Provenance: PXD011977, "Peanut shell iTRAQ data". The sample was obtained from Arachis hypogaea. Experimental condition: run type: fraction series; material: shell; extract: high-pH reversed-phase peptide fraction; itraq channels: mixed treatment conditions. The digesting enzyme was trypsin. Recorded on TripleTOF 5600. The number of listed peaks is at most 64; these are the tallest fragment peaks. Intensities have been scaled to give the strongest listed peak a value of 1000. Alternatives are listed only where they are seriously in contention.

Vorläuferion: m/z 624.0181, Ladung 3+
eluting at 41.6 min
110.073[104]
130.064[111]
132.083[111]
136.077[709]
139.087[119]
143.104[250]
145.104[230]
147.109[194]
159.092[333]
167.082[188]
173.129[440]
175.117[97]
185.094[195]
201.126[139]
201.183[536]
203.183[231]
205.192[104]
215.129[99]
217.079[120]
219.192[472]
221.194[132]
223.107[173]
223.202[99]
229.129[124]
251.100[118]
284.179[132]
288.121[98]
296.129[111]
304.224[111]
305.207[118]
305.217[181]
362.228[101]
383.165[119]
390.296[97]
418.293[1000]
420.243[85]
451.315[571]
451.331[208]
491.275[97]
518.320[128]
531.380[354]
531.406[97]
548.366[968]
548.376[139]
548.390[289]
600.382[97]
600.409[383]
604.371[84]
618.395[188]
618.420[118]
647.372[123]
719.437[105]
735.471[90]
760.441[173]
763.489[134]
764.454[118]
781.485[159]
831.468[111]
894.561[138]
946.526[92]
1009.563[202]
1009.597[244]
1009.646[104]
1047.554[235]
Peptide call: (+304.21)-ILSYLDPSEPK(+304.21) (99%)
PTMs: an iTRAQ 8-plex tag on the N-terminus and an iTRAQ 8-plex tag on K11 | Monoisotopic mass: 1869.0709 Da | Mass error: -20.5 ppm | Cleavages seen: 9 of 10 | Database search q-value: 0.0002 | Precursor neutral mass: 1869.032 Da
Peak assignments:
y_1	451.315
y_2	548.376
y_4	764.454
b_1	418.293
b_2	531.380
b_3	618.420
b_4	781.485
b_5	894.561
b_6	1009.597
b_3-18	600.409
imm. Y	136.077
whole tag	305.217